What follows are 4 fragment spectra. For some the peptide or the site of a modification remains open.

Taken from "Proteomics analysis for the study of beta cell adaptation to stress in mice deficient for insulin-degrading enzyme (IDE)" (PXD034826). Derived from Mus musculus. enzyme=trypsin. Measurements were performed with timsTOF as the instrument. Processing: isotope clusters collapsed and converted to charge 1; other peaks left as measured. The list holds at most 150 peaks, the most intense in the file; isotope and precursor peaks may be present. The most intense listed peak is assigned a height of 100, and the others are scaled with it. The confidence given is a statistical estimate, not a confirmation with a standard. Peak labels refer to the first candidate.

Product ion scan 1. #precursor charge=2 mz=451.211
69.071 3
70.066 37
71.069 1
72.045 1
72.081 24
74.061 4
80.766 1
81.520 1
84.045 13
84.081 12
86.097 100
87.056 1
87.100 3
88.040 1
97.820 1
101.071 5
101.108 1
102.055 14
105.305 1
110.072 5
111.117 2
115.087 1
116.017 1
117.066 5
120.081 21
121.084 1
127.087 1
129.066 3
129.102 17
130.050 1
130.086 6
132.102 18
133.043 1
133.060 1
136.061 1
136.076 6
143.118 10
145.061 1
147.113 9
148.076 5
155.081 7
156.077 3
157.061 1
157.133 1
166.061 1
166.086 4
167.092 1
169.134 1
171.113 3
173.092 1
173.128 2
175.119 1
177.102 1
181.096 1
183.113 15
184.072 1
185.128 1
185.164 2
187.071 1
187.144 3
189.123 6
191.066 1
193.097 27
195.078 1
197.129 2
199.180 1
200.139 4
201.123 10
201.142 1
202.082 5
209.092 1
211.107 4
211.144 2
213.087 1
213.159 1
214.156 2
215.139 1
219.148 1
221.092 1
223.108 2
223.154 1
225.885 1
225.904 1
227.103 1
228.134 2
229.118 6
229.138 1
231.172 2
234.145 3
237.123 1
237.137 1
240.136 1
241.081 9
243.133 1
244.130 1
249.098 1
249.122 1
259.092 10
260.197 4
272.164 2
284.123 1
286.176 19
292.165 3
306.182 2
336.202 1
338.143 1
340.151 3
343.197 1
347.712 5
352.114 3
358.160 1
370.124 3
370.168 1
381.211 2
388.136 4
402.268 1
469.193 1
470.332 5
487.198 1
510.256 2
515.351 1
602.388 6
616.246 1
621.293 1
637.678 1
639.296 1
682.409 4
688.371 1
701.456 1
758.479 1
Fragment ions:
132.102  y1
189.123  y2
286.176  y3
229.118  b2
358.160  b3
487.198  b4
616.246  b5
171.113  y2-H2O
211.107  b2-H2O
340.151  b3-H2O
469.193  b4-H2O
102.055  a1
201.123  a2
127.087  int. PG-CO
155.081  int. PG
209.092  int. EP-H2O
227.103  int. EP
241.081  int. EE-H2O
259.092  int. EE
284.123  int. EPG
370.124  int. EEE-H2O
388.136  int. EEE
70.066  imm. P
72.081  imm. V
84.045  imm. E-H2O
86.097  imm. L/I
71.069  imm. P isotope
87.100  imm. L/I isotope
Best hit: EVEEEPGL (low)

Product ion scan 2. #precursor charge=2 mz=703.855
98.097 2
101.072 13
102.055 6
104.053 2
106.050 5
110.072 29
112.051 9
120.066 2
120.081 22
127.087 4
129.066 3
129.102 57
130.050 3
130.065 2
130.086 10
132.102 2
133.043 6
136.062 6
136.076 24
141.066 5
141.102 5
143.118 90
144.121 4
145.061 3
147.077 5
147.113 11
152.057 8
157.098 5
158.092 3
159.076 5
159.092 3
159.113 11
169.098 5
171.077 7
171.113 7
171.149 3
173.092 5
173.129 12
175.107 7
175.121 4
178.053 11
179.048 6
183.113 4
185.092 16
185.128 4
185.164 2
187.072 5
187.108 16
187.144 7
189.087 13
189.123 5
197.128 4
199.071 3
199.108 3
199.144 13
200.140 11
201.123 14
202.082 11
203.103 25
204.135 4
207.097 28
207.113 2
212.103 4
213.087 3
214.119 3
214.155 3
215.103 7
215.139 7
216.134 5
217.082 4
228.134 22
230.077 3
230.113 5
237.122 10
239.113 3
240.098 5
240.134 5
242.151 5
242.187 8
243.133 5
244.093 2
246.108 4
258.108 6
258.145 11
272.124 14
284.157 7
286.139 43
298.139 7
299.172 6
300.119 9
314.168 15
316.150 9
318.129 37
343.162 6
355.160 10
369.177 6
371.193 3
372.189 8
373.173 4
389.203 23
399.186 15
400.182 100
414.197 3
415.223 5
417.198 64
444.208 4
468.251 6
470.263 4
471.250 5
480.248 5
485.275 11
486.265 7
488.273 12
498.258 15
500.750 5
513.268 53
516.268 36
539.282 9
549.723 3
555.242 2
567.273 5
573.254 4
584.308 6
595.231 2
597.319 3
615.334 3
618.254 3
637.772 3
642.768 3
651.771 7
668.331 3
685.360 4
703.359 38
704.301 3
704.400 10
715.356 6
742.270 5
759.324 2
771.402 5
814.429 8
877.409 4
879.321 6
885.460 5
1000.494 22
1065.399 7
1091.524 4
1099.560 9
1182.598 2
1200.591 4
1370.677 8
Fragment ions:
106.050  y1
207.097  y2
242.187  b2
715.356  b6
814.429  b7
885.460  b8
1000.494  b9
500.750  b9++
1099.560  b10
189.087  y2-H2O
389.203  y4-H2O
468.251  b4-H2O
1182.598  b11-H2O
101.072  imm. Q
102.055  imm. E
Best hit: LKEDTQVADVTTS (high)
Mods: none
Molecular formula: C58H99N15O25
Termini: one end was not made by the enzyme
Order not shown by the fragments: L1-K2, E3-Q6

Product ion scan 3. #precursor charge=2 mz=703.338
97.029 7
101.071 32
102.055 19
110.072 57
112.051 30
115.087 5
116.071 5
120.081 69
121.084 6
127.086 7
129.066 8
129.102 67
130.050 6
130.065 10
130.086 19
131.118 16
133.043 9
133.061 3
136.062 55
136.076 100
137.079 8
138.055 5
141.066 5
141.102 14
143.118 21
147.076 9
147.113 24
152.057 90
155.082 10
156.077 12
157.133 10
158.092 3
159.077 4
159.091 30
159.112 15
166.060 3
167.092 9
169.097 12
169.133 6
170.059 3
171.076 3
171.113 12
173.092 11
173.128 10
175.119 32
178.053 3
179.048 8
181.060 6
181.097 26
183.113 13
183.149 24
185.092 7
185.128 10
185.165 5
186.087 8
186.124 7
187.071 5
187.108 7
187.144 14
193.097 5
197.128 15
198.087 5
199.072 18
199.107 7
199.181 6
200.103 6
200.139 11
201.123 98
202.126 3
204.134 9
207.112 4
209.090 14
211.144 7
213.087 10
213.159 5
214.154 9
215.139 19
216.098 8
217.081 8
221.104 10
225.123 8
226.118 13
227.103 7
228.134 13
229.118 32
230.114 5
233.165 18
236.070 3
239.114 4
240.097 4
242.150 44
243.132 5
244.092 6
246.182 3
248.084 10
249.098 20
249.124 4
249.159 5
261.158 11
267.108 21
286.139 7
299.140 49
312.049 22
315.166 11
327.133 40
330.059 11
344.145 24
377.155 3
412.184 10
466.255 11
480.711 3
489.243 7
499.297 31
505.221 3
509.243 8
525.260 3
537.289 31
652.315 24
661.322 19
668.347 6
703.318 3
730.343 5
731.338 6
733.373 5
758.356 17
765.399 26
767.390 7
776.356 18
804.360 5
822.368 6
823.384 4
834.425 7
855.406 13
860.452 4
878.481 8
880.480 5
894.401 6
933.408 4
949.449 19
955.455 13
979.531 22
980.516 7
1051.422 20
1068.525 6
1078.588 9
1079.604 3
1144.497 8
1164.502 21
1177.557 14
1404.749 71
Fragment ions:
147.113  y1
246.182  y2
733.373  y6
834.425  y7
949.449  y8
1177.557  y10
229.118  b2
344.145  b3
129.102  y1-H2O
130.086  y1-NH3
201.123  a2
101.071  imm. Q
102.055  imm. E
202.126  a2 isotope
Best hit: DIDLDTETEQVK (moderate)

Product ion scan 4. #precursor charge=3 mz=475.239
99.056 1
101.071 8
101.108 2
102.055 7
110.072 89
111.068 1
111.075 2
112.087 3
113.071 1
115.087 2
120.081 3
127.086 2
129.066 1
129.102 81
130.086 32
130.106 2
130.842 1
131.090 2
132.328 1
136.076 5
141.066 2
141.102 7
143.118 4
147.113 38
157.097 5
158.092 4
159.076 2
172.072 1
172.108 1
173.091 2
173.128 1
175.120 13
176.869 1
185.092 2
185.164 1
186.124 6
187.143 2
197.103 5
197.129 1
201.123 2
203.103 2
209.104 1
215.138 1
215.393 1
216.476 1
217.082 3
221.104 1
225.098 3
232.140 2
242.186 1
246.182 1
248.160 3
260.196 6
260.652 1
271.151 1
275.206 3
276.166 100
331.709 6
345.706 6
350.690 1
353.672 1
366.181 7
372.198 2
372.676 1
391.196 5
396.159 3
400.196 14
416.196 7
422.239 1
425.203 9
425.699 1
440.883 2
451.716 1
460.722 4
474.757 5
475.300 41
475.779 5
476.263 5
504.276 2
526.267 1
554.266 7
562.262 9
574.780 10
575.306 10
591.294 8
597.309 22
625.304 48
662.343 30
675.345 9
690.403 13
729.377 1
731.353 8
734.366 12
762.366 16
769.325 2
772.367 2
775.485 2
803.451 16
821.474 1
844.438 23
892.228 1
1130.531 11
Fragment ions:
175.120  y1
276.166  y2
391.196  y3
504.276  y4
575.306  y5
662.343  y6
400.196  b3
554.266  b5
625.304  b6
762.366  b7
425.203  b8++
460.722  b9++
574.780  b11++
158.092  y1-NH3
675.345  y12-NH3++
197.103  b2-NH3
99.056  b2-NH3++
372.676  b7-H2O++
416.196  b8-H2O++
451.716  b9-H2O++
1130.531  b11-H2O
372.198  a3
597.309  a6
734.366  a7
101.071  int. GA-CO
129.066  int. GA
141.066  int. SA-H2O
159.076  int. SA
209.104  int. AH
217.082  int. DT
225.098  int. HS
110.072  imm. H
112.087  imm. R-NH3
111.075  imm. H isotope
Best hit: GRE[Carbamidomethyl]PGAHSALDTR (moderate)